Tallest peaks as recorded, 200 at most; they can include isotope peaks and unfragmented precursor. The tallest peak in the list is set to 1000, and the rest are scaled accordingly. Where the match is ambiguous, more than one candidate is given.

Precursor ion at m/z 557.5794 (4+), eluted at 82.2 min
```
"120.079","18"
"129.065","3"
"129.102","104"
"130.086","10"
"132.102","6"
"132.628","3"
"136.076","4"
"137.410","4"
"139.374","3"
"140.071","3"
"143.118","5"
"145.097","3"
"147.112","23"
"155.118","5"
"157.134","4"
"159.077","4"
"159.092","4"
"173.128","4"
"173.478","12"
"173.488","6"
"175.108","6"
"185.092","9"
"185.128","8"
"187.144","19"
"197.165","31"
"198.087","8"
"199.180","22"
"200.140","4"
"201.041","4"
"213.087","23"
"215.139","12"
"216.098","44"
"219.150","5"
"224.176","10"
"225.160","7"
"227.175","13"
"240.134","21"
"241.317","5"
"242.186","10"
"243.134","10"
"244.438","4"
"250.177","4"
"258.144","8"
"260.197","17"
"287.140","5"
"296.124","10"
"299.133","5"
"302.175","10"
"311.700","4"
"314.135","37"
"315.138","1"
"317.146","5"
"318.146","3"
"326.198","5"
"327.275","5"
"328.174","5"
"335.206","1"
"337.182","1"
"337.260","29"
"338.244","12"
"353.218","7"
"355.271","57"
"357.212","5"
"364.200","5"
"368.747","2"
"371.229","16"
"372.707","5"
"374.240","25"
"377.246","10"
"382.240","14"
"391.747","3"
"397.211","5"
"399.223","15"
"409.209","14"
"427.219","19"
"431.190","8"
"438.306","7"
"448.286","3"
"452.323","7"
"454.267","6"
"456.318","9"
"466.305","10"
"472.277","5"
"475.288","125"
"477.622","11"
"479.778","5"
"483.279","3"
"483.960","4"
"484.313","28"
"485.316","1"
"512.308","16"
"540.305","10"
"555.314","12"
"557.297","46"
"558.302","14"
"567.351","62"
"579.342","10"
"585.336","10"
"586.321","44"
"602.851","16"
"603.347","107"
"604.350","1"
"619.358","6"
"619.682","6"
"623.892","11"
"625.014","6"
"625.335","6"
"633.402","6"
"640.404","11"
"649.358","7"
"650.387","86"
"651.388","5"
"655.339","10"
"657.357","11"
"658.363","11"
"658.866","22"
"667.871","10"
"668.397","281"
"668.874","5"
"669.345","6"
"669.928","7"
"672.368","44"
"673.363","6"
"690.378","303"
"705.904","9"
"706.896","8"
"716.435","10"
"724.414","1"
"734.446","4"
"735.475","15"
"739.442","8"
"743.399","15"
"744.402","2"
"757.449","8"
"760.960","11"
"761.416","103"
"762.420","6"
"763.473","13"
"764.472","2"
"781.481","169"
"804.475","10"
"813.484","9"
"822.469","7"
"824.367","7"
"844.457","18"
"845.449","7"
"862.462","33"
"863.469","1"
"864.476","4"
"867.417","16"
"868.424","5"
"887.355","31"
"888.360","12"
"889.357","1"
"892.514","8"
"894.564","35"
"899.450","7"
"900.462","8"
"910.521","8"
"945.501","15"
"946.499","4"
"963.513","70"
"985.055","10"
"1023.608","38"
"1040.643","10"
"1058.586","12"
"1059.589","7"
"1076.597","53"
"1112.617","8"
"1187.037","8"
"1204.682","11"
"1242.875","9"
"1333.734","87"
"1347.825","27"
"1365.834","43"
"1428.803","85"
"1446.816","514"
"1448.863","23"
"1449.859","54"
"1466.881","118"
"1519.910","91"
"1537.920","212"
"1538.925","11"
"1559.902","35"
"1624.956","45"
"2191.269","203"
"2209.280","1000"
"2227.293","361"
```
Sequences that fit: {"KLLPDTILEKLTTASQTNIK": "almost certain, 99%"}
Chemical formula: C99H175N25O32
Bonds covered: 18 of 19
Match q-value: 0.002
Protein match: U3 small nucleolar RNA-associated protein NOL7 (NOL7, Q9UMY1)
Protein positions: 112-131
Residues whose order the peaks leave open: K1-L2
Interpreted peaks: 147.112 y1, 260.197 y2, 374.240 y3, 475.288 y4, 603.347 y5, 302.175 y5++, 690.378 y6, 761.416 y7, 862.462 y8, 963.513 y9, 1076.597 y10, 1204.682 y11, 602.851 y11++, 1333.734 y12, 1446.816 y13, 1559.902 y14, 625.014 y17+++, 242.186 b2, 355.271 b3, 452.323 b4, 567.351 b5, 668.397 b6, 781.481 b7, 894.564 b8, 1023.608 b9, 512.308 b9++, 1365.834 b12, 1466.881 b13, 1537.920 b14, 1624.956 b15, 129.102 y1-H2O, 130.086 y1-NH3, 357.212 y3-NH3, 585.336 y5-H2O, 586.321 y5-NH3, 672.368 y6-H2O, 337.182 y6-NH3++, 743.399 y7-H2O, 844.457 y8-H2O, 945.501 y9-H2O, 1058.586 y10-H2O, 658.363 y12-H2O++, 1428.803 y13-H2O, 822.469 y15-NH3++, 985.055 y18-NH3++, 224.176 b2-H2O, 225.160 b2-NH3, 337.260 b3-H2O, 338.244 b3-NH3, 650.387 b6-H2O, 763.473 b7-H2O, 382.240 b7-H2O++, 623.892 b11-H2O++, 1347.825 b12-H2O, 1448.863 b13-H2O, 1449.859 b13-NH3, 1519.910 b14-H2O, 327.275 a3, 640.404 a6, 2227.293 parent, 159.077 int AS, 185.092 int PD-CO, 187.144 int TI-CO, 198.087 int SQ-H2O, 199.180 int LL-CO, 213.087 int PD, 215.139 int TI, 216.098 int SQ, 227.175 int LL, 240.134 int EK-H2O, 243.134 int LE, 258.144 int EK, 296.124 int PDT-H2O, 299.133 int SQT-H2O, 314.135 int PDT, 317.146 int SQT, 353.218 int LEK-H2O, 371.229 int LEK, 427.219 int LPDT, 431.190 int SQTN, 472.277 int EKLT, 484.313 int ILEK, 540.305 int PDTIL, 669.345 int PDTILE, 315.138 int PDT iso1, 485.316 int ILEK iso1, 604.350 y5 iso1, 651.388 b6-H2O iso1, 744.402 y7-H2O iso1, 762.420 y7 iso1, 764.472 b7-H2O iso1, 863.469 y8 iso1, 946.499 y9-H2O iso1, 1059.589 y10-H2O iso1, 1538.925 b14 iso1

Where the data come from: Species of origin: Homo sapiens. Conditions of this sample: run type: fraction series; strain: SK-N-MC expressing HLA-A*02:01; material: cells; health: Ewing sarcoma; treatment: untreated; extract: HLA class I peptides (bb7.2 immunoprecipitation); fraction: 10. Take into account that no protease digestion was applied to these peptides. Mass spectrometer: Orbitrap Fusion.